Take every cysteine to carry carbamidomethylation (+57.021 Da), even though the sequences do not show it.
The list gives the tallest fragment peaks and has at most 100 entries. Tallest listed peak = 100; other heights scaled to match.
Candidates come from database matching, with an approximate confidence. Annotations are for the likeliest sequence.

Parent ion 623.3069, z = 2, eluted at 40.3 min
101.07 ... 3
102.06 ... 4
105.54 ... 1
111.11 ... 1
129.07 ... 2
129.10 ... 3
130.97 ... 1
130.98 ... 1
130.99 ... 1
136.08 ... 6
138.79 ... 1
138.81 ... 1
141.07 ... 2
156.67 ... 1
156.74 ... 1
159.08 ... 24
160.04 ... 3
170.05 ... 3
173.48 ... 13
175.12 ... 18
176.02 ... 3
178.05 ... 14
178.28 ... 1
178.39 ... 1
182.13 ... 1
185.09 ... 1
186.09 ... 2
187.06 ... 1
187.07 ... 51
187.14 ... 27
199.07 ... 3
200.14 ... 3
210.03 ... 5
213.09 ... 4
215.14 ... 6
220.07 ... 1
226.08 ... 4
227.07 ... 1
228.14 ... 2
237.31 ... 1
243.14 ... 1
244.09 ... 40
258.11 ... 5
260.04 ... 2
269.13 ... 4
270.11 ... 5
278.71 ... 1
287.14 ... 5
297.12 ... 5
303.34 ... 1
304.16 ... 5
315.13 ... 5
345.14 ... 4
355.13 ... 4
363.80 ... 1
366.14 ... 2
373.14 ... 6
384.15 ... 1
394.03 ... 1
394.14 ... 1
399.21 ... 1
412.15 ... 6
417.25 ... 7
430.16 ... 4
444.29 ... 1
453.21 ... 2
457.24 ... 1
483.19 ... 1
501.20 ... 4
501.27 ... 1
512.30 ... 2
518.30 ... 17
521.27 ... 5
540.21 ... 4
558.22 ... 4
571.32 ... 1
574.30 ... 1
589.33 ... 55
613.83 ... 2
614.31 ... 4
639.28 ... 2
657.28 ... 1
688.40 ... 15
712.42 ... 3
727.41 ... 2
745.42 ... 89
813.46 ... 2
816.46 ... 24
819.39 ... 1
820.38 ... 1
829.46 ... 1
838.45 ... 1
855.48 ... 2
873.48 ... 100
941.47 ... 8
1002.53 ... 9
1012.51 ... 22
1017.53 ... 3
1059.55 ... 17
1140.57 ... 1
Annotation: 175.12 [y1], 304.16 [y2], 417.25 [y3], 518.30 [y4], 589.33 [y5], 688.40 [y6], 745.42 [y7], 816.46 [y8], 873.48 [y9], 1002.53 [y10], 1059.55 [y11], 187.07 [b2], 244.09 [b3], 373.14 [b4], 430.16 [b5], 501.20 [b6], 558.22 [b7], 657.28 [b8], 287.14 [y2-NH3], 501.27 [y4-NH3], 571.32 [y5-H2O], 727.41 [y7-H2O], 855.48 [y9-H2O], 521.27 [y11-H2O^2], 226.08 [b3-H2O], 355.13 [b4-H2O], 412.15 [b5-H2O], 483.19 [b6-H2O], 540.21 [b7-H2O], 639.28 [b8-H2O], 159.08 [a2], 345.14 [a4], 614.31 [parent-H2O^2], 101.07 [internal AG-CO], 129.07 [internal AG], 186.09 [internal GAG], 187.14 [internal TL-CO], 215.14 [internal TL], 228.14 [internal AGV], 243.14 [internal LE], 258.11 [internal AGE], 315.13 [internal AGEG], 102.06 [E immonium]
Likeliest peptide: DAGEGAGVATLER
Probability: 99%
Other candidates: none
Share of listed intensity explained: 78% | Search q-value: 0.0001 | From protein: Methyl-accepting chemotaxis protein (DVU_0170, Q72FP3)

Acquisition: Derived from Nitratidesulfovibrio vulgaris str. Hildenborough. Sample details: strain: Hildenborough DSM 644; material: whole cell pellet; treatment: no sulfamethoxazole; dose: 0 µM; medium: hydrogen, acetate, sulfate; time: day 31, late stationary phase; extract: tryptic digest of crude extract. Proteins were digested with trypsin. Spectra were acquired by HCD fragmentation; the instrument was Orbitrap Fusion.